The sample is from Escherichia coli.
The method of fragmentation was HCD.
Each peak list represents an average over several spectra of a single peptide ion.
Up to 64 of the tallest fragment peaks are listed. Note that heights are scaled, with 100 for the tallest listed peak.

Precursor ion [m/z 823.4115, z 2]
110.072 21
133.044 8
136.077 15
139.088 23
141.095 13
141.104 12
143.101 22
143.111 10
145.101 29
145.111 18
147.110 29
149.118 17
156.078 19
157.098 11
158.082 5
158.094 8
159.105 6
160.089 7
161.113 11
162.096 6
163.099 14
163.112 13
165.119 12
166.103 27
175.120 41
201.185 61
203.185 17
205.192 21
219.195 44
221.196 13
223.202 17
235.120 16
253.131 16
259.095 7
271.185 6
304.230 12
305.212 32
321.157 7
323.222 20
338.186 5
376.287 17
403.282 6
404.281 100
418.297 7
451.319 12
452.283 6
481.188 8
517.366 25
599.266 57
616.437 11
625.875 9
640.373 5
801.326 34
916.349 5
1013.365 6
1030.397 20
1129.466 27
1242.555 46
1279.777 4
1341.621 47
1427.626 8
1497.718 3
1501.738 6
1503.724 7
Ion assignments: {"175.120": "y1", "338.186": "y2", "599.266": "y4", "801.326": "y6", "916.349": "y7", "1030.397": "y8", "1129.466": "y9", "1242.555": "y10", "404.281": "b1", "517.366": "b2", "616.437": "b3", "158.094": "y1-NH3", "321.157": "y2-NH3", "481.188": "y3-NH3", "1013.365": "y8-NH3", "376.287": "a1", "133.044": "Imm-C(cam)", "136.077": "Imm-Y", "305.212": "whole tag"}
Interpretation: (itraq8)-VIVNDSDTC(cam)YR (prob. 0.99)
Mods: an iTRAQ 8-plex tag on the N-terminus and carbamidomethylation on C9 | Chemical formula: C62[13C]7H112N19[15N]O24S | Intensity explained: 41% | Backbone bonds with an ion: 8 of 10 | From protein: Bifunctional (p)ppGpp synthase/hydrolase SpoT (spoT, P0AG24)